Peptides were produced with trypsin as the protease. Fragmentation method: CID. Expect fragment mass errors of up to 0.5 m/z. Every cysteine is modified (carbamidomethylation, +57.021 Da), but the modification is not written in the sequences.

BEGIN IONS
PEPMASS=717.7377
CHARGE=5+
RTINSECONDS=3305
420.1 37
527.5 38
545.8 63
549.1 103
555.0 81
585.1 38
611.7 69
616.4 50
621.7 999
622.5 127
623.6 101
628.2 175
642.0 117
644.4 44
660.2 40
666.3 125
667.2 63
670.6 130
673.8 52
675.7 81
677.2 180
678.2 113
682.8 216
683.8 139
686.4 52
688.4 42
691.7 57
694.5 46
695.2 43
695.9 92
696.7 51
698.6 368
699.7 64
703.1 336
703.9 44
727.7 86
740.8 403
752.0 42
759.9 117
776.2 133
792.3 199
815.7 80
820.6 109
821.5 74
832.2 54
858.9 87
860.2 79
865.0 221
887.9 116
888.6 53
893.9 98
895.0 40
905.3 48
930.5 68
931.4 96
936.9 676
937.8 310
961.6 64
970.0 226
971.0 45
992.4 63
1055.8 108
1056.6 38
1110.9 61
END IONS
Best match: RESEKENYLSEHCPPLHIPGSMSEVQELCK selected as M+1
How sure: very weak, 20%
Other possibilities: RESEKEN(+0.98)YLSEHCPPLHIPGSMSEVQELCK (very weak, 15%); none of these (moderate, 65%)
Annotated peaks, assuming the first: 420.1 y3+ | 549.1 y4+ | 677.2 y5+ | 776.2 y6+ | 905.3 y7+ | 992.4 y8+ | 682.8 y12++ | 961.6 y17++ | 703.1 b17+++ | 740.8 b18+++ | 792.3 b20+++ | 893.9 b23+++ | 936.9 b24+++ | 970.0 b25+++ | 660.2 y5-NH3+